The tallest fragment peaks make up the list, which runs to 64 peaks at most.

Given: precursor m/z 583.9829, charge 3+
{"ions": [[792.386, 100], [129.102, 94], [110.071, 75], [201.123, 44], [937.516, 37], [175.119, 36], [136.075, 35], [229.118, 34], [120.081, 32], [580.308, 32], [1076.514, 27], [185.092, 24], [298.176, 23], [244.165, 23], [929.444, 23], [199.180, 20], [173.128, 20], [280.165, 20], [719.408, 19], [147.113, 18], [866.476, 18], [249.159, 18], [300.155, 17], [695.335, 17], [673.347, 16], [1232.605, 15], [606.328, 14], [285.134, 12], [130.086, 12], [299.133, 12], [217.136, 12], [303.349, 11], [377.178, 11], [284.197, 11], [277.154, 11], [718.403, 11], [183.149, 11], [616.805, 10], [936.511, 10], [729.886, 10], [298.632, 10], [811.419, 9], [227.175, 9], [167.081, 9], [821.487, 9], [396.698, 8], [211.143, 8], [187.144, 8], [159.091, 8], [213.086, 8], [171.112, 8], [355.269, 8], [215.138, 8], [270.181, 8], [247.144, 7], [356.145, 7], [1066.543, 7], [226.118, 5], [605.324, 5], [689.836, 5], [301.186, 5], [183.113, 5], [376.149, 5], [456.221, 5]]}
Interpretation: KYLLGVFHPDYIER 99%
Modified residues: none; Molecular formula: C84H124N20O21; Theoretical neutral mass: 1748.9250 Da; Explained intensity: 41%; Backbone bonds with an ion: 10 of 13; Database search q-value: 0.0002; Neutral mass: 1748.927 Da; Order taken from the database: G5-V6, Y11-E13
Peak annotations:
175.119 → y1
580.308 → y4
695.335 → y5
792.386 → y6
396.698 → y6^2+
929.444 → y7
1076.514 → y8
1232.605 → y10
616.805 → y10^2+
673.347 → y11^2+
729.886 → y12^2+
811.419 → y13^2+
821.487 → b7
456.221 → y7-H2O^2+
270.181 → int. LGV
284.197 → int. LLG
376.149 → int. PDY
110.071 → immonium H
120.081 → immonium F
136.075 → immonium Y

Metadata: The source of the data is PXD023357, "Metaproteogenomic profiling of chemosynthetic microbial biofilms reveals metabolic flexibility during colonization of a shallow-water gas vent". Experimental condition: organism: microbial mat metagenome (Epsilon- and Gammaproteobacteria); material: filamentous microbial biofilm; setting: shallow-water marine gas vent, about 3 m depth; extract: total protein, Laemmli buffer and urea, in-gel trypsin digest; method: label-free nanoLC-MS/MS, C18, Q Exactive HF, data-dependent acquisition. Proteolysis was carried out with trypsin.